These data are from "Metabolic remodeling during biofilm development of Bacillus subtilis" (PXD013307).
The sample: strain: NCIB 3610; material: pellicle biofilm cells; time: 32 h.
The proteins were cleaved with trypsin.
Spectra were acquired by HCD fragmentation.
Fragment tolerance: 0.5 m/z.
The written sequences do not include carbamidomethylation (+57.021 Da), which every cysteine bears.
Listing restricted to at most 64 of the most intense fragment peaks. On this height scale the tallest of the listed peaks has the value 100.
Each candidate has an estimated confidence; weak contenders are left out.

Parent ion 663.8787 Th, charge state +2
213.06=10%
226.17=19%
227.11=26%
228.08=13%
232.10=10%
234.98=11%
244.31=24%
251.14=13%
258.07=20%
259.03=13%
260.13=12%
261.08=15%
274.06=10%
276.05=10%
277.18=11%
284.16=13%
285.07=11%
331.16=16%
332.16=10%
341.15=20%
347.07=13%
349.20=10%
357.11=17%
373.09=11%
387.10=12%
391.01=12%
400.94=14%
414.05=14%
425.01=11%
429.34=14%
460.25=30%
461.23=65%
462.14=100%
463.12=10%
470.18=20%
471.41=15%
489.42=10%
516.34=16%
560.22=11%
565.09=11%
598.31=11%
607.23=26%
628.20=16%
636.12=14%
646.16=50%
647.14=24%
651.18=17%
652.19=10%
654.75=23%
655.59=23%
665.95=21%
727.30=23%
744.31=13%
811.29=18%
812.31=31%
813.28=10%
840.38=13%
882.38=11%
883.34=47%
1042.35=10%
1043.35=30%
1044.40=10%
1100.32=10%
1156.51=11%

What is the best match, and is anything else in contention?
1) LLNEIVENARR | firm, 99%

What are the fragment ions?
227.11,b2
331.16,y2
341.15,b3
429.34,y7++
470.18,b4
516.34,y4
654.75,p-H2O++
727.30,y6-NH3
744.31,y6
840.38,y7-NH3

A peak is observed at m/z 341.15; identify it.
The peak at m/z 341.15 is the ion b3, which here means the first 3 residues (LLN), charge 1+.